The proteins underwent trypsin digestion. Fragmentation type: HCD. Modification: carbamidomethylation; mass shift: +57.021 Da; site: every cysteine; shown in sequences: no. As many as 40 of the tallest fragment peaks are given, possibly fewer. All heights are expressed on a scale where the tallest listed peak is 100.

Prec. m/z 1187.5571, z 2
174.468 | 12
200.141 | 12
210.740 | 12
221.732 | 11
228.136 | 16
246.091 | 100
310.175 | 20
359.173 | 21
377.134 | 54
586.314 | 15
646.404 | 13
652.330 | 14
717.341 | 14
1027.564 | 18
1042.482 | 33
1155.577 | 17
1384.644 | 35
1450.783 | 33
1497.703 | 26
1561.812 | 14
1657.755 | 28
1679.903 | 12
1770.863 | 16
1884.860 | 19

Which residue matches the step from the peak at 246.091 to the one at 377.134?
The separation is 131.043, consistent with methionine (M) at residue mass 131.040.

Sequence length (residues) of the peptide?
19 residues.

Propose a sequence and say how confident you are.
  MNMLNLCIDNLNEFNDIYK: very high, 99%

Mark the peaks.
- 200.141: LN-CO internal
- 228.136: LN internal
- 246.091: b_2
- 310.175: y_2
- 359.173: NML internal
- 377.134: b_3
- 652.330: y_5
- 717.341: b_6
- 1042.482: y_8
- 1155.577: y_9
- 1384.644: y_11
- 1497.703: y_12
- 1657.755: y_13
- 1770.863: y_14
- 1884.860: y_15

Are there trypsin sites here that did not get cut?
No, none.